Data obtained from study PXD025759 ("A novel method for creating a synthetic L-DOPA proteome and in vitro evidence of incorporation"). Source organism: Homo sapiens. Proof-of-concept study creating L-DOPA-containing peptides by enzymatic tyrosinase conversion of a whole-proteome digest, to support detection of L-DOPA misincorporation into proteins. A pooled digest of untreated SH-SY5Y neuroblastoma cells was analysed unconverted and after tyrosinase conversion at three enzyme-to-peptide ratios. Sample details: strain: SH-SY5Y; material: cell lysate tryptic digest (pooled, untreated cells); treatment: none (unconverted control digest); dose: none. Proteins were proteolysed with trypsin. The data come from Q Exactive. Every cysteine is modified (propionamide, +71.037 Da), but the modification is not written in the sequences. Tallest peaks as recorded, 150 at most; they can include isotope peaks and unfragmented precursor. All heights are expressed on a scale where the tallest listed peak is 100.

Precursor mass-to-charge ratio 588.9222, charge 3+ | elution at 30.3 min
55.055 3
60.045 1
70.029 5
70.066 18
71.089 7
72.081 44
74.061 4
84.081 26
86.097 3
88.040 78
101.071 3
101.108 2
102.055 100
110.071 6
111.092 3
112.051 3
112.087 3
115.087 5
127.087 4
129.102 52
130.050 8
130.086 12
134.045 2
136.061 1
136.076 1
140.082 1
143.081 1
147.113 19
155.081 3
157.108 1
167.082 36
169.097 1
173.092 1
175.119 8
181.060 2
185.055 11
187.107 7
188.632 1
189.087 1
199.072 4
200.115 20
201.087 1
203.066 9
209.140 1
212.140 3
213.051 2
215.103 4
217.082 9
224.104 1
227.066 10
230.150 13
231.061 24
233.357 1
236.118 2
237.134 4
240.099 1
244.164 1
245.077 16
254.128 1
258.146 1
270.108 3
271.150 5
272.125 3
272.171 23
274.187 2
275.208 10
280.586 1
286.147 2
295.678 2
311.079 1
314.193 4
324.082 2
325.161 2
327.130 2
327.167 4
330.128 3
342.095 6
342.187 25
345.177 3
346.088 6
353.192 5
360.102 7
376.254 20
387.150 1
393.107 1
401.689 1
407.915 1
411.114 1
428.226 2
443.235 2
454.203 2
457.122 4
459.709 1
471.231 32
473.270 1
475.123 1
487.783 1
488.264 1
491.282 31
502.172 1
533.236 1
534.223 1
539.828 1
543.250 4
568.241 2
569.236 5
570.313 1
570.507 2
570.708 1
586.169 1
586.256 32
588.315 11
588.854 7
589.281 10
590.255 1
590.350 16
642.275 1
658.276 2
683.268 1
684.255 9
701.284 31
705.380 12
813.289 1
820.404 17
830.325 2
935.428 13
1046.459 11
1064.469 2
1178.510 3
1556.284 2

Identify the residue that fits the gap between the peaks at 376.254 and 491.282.
The spacing of 115.028 matches aspartate (D), whose residue mass is 115.027.

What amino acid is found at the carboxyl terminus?
The residue is lysine (K).

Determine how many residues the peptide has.
Length: 15 residues.

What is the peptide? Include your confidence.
{"[Carbamyl]-RAAEDDEDDDVDTKK": "very likely"}

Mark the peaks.
72.081: Imm-V; 74.061: y1++; 84.081: Imm-K-NH3; 88.040: Imm-D; 101.108: Imm-K; 102.055: Imm-E; 112.087: Imm-R-NH3; 129.102: y1-H2O; 130.086: y1-NH3; 147.113: y1; 188.632: y3++; 200.115: b1; 236.118: b4++; 254.128: b2-NH3; 271.150: b2; 272.125: int(AAE); 275.208: y2; 295.678: y5++; 314.193: a3; 325.161: b3-NH3; 327.167: int(DTK-H2O); 330.128: int(DDV); 342.095: int(EDD-H2O); 342.187: b3; 345.177: int(DTK); 346.088: int(DDD); 353.192: y6++; 360.102: int(EDD); 376.254: y3; 387.150: int(AAED); 443.235: a4; 454.203: b4-NH3; 459.709: y8-NH3++; 471.231: b4; 473.270: y4-H2O; 491.282: y4; 568.241: b5-H2O; 569.236: b5-NH3; 586.256: b5; 683.268: b6-H2O; 684.255: b6-NH3; 701.284: b6; 705.380: y6; 820.404: y7; 830.325: b7; 935.428: y8; 1046.459: y9-H2O; 1064.469: y9

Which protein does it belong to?
Prothymosin alpha (PTMA, P06454), residues 90 to 104.

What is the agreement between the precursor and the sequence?
The theoretical m/z is 588.9221, which gives an error of +0.1 ppm.